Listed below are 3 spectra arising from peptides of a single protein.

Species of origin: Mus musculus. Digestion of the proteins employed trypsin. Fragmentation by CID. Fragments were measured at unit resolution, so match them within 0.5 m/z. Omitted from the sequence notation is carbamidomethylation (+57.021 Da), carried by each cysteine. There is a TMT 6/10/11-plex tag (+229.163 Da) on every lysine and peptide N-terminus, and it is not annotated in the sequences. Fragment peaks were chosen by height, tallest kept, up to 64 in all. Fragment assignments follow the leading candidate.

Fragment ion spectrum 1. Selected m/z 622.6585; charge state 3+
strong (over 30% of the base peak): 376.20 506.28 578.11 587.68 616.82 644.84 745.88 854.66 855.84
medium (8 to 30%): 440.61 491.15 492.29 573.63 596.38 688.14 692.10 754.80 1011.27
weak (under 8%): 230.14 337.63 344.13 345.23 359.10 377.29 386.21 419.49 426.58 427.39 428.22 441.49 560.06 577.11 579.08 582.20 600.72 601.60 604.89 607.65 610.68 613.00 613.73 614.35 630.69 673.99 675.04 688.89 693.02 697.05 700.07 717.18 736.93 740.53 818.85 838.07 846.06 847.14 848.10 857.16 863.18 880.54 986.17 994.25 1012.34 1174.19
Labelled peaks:
y1+ +K	376.20
y2+ +D	491.15
y3+ +S	578.11
y5++ +YN	428.22
y8++ +AYM	610.68
b1+ +R	386.21
b4+ +PYA	717.18
b5+ +Y	880.54
b5++	440.61
b6+ +M	1011.27
b6++	506.28
b7++ +Y	587.68
b8++ +N	644.84
b9++ +S	688.14
b10++ +D	745.88
y4+ or y9++	692.10
precursor-H2O+++	616.82
y1+ isotope	377.29
y3+ isotope	579.08
b6+ isotope	1012.34
Peptide: RPYAYMYNSDK
Chance of being right: 99%

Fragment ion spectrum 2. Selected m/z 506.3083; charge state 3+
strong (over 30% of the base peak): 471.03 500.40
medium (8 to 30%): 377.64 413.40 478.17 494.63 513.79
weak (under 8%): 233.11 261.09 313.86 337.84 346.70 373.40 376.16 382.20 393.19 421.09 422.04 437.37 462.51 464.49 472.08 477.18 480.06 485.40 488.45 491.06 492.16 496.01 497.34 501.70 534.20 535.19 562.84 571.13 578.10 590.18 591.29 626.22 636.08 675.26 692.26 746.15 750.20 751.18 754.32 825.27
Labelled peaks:
y1+ +K	376.16
y2+ +D	491.06
y3+ +S	578.10
y4+ +N	692.26
y4++	346.70
b4+	626.22
b5+ +Q	754.32
b5++	377.64
b6++ +A	413.40
b8++ +NS	513.79
precursor-H2O+++	500.40
y2+ isotope	492.16
Peptide: GILLQANSDK
Chance of being right: 99%

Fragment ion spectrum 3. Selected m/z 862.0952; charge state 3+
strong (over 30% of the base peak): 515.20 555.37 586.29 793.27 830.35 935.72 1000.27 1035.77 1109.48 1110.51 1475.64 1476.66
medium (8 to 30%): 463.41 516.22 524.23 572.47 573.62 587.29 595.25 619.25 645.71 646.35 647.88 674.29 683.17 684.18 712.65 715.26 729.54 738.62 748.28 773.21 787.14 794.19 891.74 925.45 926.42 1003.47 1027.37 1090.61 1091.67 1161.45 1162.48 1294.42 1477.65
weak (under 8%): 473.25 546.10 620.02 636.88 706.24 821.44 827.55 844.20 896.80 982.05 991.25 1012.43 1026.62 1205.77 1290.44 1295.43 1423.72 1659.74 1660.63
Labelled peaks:
y4+	515.20
y5+ +A	586.29
y6+ +E	715.26
y8+ +PL	925.45
y8++	463.41
y9+ +S	1012.43
y10+ +P	1109.48
y10++	555.37
y12++ +GQ	647.88
y13+ +E	1423.72
y13++	712.65
y14++ +A	748.28
y17++ +PLS	896.80
b5+	619.25
b6+ +S	706.24
b7+ +S	793.27
b9+ +PL	1003.47
b10+ +S	1090.61
b11+ +A	1161.45
b12+ +E	1290.44
b12++	645.71
b13++ +G	674.29
b14+ +Q	1475.64
b15++ +P	787.14
b16+ +S	1659.74
b16++	830.35
b18++ +PL	935.72
b19++ +E	1000.27
b20++ +A	1035.77
b23++ +PNE	1205.77
b3-H2O+	473.25
b12-H2O++	636.88
b14-H2O++	729.54
b16-H2O++	821.44
b20-H2O++	1026.62
y4+ isotope	516.22
y5+ isotope	587.29
b7+ isotope	794.19
y8+ isotope	926.42
b10+ isotope	1091.67
y10+ isotope	1110.51
b11+ isotope	1162.48
b14+ isotope	1476.66
b16+ isotope	1660.63
Peptide: SSSGASSPLSAEGQPSPLEAPNER
Chance of being right: 99%

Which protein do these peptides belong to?
Kinesin-like protein KIF1A (Kif1a, P33173).